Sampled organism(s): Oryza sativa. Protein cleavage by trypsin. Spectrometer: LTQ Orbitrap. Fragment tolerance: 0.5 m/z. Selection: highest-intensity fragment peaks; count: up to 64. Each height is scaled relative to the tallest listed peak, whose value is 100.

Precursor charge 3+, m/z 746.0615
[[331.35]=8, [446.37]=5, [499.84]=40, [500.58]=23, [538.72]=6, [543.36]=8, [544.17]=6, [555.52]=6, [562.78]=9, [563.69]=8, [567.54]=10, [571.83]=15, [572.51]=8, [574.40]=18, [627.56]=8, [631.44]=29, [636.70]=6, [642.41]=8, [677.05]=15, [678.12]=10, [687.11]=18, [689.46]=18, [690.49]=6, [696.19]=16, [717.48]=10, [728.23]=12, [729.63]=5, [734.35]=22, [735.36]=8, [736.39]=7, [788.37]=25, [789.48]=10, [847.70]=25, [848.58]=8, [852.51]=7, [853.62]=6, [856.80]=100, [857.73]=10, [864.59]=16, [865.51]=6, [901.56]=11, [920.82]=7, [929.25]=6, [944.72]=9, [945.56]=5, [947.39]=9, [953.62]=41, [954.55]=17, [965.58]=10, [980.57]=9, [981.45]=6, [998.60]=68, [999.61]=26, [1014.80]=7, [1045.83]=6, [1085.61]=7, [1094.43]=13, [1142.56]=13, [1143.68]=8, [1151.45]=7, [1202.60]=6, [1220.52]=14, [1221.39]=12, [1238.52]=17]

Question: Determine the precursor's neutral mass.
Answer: Result 2235.163 Da; calc: (m/z − 1.00728) × 3.

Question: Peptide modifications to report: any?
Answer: Yes. Present: cyclisation to pyroglutamate on the N-terminus.

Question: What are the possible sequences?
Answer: {"[Gln->pyro-Glu]-QPTSKPIETEGSPLVDKDALK": 0.99}

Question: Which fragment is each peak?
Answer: y3 331.35 | y4 446.37 | y9(2+) 499.84 | y10(2+) 543.36 | y11(2+) 571.83 | y5 574.40 | y19(3+) 677.05 | y13(2+) 687.11 | y6 689.46 | y6+i 690.49 | b7-H2O 717.48 | y7 788.37 | y7+i 789.48 | y16(2+) 856.80 | b8 864.59 | b8+i 865.51 | y8 901.56 | y17(2+) 920.82 | b18-H2O(2+) 944.72 | b18(2+) 953.62 | b9 965.58 | y9 998.60 | y9+i 999.61 | y19(2+) 1014.80 | b20(2+) 1045.83 | y10 1085.61 | b10 1094.43 | y11 1142.56 | y11+i 1143.68 | b11 1151.45 | b12 1238.52